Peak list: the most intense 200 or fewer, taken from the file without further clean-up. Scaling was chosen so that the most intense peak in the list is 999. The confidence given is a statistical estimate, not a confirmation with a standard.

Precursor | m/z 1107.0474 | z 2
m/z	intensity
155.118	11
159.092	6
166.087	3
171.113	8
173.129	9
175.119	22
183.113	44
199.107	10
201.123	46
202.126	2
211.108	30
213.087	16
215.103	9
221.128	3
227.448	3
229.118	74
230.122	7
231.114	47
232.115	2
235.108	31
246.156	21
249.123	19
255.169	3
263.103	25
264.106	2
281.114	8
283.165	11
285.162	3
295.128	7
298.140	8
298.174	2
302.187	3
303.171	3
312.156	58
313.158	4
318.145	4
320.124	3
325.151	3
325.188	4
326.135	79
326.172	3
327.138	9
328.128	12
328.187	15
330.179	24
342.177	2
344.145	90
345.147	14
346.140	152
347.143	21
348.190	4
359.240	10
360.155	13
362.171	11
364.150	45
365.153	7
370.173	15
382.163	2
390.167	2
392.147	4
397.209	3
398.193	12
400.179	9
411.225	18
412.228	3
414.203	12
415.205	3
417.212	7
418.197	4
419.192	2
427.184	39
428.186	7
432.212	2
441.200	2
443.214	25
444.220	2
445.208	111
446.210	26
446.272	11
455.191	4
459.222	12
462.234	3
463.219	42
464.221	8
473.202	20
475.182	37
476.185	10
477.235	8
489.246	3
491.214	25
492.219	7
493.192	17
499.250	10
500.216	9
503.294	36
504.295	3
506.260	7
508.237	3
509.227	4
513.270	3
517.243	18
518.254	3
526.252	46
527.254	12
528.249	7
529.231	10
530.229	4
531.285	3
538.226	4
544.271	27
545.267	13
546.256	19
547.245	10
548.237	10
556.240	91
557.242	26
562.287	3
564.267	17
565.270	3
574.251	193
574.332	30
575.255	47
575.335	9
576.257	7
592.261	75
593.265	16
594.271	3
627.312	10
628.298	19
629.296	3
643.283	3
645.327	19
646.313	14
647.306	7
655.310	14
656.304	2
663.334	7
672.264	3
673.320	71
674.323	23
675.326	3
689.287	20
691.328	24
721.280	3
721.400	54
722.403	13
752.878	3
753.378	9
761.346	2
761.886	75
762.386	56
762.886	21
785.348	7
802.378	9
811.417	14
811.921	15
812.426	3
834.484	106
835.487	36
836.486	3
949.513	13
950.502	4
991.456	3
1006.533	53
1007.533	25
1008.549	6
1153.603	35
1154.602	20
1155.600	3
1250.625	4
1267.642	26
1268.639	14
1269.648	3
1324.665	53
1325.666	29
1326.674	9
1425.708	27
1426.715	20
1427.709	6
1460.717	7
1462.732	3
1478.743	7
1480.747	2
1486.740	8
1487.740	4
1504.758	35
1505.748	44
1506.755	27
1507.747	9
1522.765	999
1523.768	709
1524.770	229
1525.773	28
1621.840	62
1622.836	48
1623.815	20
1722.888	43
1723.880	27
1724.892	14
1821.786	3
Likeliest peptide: EVDFTVPTGNFGDIFAGSIAR, confident
Precursor error: +0.1 ppm
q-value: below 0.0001
Protein's organism: Paracoccus denitrificans
Measured neutral mass: 2212.080 Da
Labelled peaks: 175.12 -> y1 | 246.16 -> y2 | 359.24 -> y3 | 446.27 -> y4 | 503.29 -> y5 | 574.33 -> y6 | 721.40 -> y7 | 834.48 -> y8 | 949.51 -> y9 | 1006.53 -> y10 | 1153.60 -> y11 | 1267.64 -> y12 | 1324.67 -> y13 | 1425.71 -> y14 | 1522.77 -> y15 | 761.89 -> y15^2 | 1621.84 -> y16 | 811.42 -> y16^2 | 1722.89 -> y17 | 229.12 -> b2 | 344.15 -> b3 | 491.21 -> b4 | 592.26 -> b5 | 691.33 -> b6 | 1250.63 -> y12-17 | 1504.76 -> y15-18 | 1505.75 -> y15-17 | 752.88 -> y15-18^2 | 753.38 -> y15-17^2 | 211.11 -> b2-18 | 326.14 -> b3-18 | 473.20 -> b4-18 | 574.25 -> b5-18 | 673.32 -> b6-18 | 201.12 -> a2 | 463.22 -> a4 | 564.27 -> a5 | 663.33 -> a6 | 171.11 -> int. PT-28 | 199.11 -> int. PT | 215.10 -> int. VD | 221.13 -> int. FT-28 | 231.11 -> int. FT-18 | 235.11 -> int. DF-28 | 249.12 -> int. FT | 263.10 -> int. DF | 298.17 -> int. TVP | 320.12 -> int. FGD | 330.18 -> int. FTV-18 | 346.14 -> int. DFT-18 | 348.19 -> int. FTV | 362.17 -> int. VDF | 364.15 -> int. DFT | 370.17 -> int. PTGN | 517.24 -> int. PTGNF | 202.13 -> a2 iso1 | 230.12 -> b2 iso1 | 232.12 -> int. FT-18 iso1 | 264.11 -> int. DF iso1 | 327.14 -> b3-18 iso1 | 345.15 -> b3 iso1 | 347.14 -> int. DFT-18 iso1 | 365.15 -> int. DFT iso1 | 464.22 -> a4 iso1 | 492.22 -> b4 iso1 | 504.30 -> y5 iso1 | 565.27 -> a5 iso1 | 575.26 -> b5-18 iso1 | 575.34 -> y6 iso1 | 576.26 -> b5-18 iso2 | 593.27 -> b5 iso1 | 594.27 -> b5 iso2 | 674.32 -> b6-18 iso1 | 675.33 -> b6-18 iso2 | 722.40 -> y7 iso1 | 762.39 -> y15^2 iso1 | 762.89 -> y15^2 iso2 | 811.92 -> y16^2 iso1 | 812.43 -> y16^2 iso2 | 835.49 -> y8 iso1 | 836.49 -> y8 iso2 | 1007.53 -> y10 iso1 | 1154.60 -> y11 iso1 | 1155.60 -> y11 iso2 | 1268.64 -> y12 iso1 | 1269.65 -> y12 iso2 | 1325.67 -> y13 iso1 | 1326.67 -> y13 iso2 | 1426.72 -> y14 iso1 | 1427.71 -> y14 iso2 | 1506.76 -> y15-17 iso1 | 1507.75 -> y15-17 iso2 | 1523.77 -> y15 iso1 | 1524.77 -> y15 iso2 | 1525.77 -> y15 iso3 | 1622.84 -> y16 iso1 | 1723.88 -> y17 iso1 | 1724.89 -> y17 iso2

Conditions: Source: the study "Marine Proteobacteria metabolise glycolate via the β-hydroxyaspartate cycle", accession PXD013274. The specimen is from Paracoccus denitrificans PD1222. Sample details: strain: PD1222; material: cells; time: mid-exponential phase; extract: SDS lysate, tryptic peptides (SP3). Protease used: trypsin. The spectra were recorded on Q Exactive.